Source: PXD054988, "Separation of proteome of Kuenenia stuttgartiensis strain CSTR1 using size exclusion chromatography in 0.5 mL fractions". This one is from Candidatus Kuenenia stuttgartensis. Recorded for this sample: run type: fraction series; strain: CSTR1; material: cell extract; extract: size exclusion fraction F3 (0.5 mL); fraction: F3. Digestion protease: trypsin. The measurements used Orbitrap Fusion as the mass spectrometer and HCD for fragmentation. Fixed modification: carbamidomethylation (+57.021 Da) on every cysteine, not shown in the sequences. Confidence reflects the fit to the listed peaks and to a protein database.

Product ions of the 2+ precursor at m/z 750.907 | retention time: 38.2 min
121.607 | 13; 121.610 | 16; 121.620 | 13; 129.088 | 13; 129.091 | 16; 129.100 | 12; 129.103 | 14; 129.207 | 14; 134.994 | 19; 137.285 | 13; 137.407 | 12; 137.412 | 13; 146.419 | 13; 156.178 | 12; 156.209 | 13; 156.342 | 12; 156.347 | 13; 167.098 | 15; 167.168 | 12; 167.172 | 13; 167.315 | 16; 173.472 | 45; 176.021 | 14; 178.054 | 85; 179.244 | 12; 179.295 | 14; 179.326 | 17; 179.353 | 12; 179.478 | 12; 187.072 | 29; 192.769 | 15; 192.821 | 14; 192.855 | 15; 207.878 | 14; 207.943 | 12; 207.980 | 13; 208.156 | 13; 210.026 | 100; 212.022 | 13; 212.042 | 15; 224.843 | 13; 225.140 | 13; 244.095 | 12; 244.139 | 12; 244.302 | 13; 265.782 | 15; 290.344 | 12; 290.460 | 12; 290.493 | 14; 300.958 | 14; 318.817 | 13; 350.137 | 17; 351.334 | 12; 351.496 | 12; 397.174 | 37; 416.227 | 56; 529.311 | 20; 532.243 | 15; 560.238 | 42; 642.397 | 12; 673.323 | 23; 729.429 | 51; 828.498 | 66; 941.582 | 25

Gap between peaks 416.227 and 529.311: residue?
The observed gap, 113.084, agrees with the residue mass of leucine or isoleucine (L/I), 113.084.

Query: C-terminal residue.
Arginine, R.

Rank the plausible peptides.
[Gln->pyro-Glu]-QVGEYIVSLLPGSR (99%)

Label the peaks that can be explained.
244.139 y2-H2O+, 350.137 int. GEY, 397.174 b4+, 416.227 y4+, 529.311 y5+, 532.243 a5+, 560.238 b5+, 642.397 y6+, 673.323 b6+, 729.429 y7+, 828.498 y8+, 941.582 y9+

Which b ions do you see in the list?
b4, b5 and b6.